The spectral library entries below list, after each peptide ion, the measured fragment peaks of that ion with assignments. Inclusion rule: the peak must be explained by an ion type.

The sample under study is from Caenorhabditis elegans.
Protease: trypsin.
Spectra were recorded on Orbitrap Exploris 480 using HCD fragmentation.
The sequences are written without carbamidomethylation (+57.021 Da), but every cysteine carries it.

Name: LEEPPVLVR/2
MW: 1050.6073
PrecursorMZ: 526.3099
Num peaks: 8
175.118 52 y1
215.138 77 a2
243.132 67 b2
292.199 31 y5^2
340.725 77 y6^2
583.389 42 y5
680.443 100 y6
809.487 47 y7
Match confidence: 0.95

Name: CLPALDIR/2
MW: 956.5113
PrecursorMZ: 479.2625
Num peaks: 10
133.042 8 a1
169.097 6 internal PA
175.118 6 y1
246.126 100 a2
274.122 12 b2
288.201 42 y2
342.702 26 y6^2
397.206 12 internal PALD
587.346 7 y5
684.402 97 y6
Match confidence: 0.90

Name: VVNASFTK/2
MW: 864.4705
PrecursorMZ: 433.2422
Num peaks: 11
120.080 33 immonium F
129.102 32 y1-H2O
130.085 10 y1-NH3
147.112 23 y1
171.148 100 a2
199.143 23 b2
248.159 14 y2
482.258 24 y4
553.296 13 y5
667.336 94 y6
766.403 24 y7
Match confidence: 0.99

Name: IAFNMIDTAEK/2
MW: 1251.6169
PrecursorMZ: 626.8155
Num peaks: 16
120.080 100 immonium F
129.101 14 y1-H2O
147.112 15 y1
157.133 77 a2
185.127 87 b2
258.142 8 y2-H2O
262.117 21 internal FN
276.154 12 y2
448.238 14 y4
563.263 40 y5
676.348 60 y6
807.395 53 y7
904.405 8 y8-NH3
921.430 68 y8
1068.503 84 y9
1139.533 60 y10
Match confidence: 0.99

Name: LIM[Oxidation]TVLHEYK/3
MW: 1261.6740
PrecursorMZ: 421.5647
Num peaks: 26
129.102 33 y1-H2O
130.086 18 y1-NH3
136.075 35 immonium Y
147.112 28 y1
173.127 16 internal TV-CO
183.112 8 internal TV-H2O
199.179 100 a2
201.122 17 internal TV
221.095 8 internal M[Oxidation]T-CO
227.175 18 b2
249.090 14 internal M[Oxidation]T
261.125 7 internal IM[Oxidation]
310.174 25 y2
348.157 6 internal M[Oxidation]TV
380.191 8 internal LHE
394.719 6 y6^2
436.233 21 y7-H2O^2
439.220 9 y3
486.756 16 y8-CH4SO^2
509.753 12 y8-H2O^2
518.758 28 y8^2
575.300 10 y9^2
576.278 27 y4
689.358 31 y5
788.428 22 y6
889.472 25 y7
Match confidence: 0.99

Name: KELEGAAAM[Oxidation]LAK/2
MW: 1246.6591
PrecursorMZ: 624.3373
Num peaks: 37
129.102 100 y1-H2O
130.086 9 y1-NH3
147.112 23 y1
200.139 11 y2-H2O
218.149 18 y2
240.133 37 b2-H2O
241.117 6 b2-NH3
258.144 12 b2
306.156 4 b6-NH3^2
331.234 6 y3
353.218 5 b3-H2O
371.229 11 b3
459.221 11 b9^2
478.267 5 y4
500.271 8 b4
532.272 8 y5-NH3
549.305 6 y5
557.293 5 b5
592.335 70 precursor-CH4SO^2
615.821 17 precursor-NH3^2
620.343 8 y6
628.326 4 b6
684.401 15 y8-CH4SO
691.378 5 y7
699.366 6 b7
748.400 29 y8
770.396 11 b8
813.444 13 y9-CH4SO
853.439 6 b9-CH4SO
877.442 24 y9
917.432 17 b9
926.526 26 y10-CH4SO
990.524 39 y10
1030.525 7 b10
1055.568 19 y11-CH4SO
1101.566 9 b11
1119.564 27 y11
Match confidence: 0.99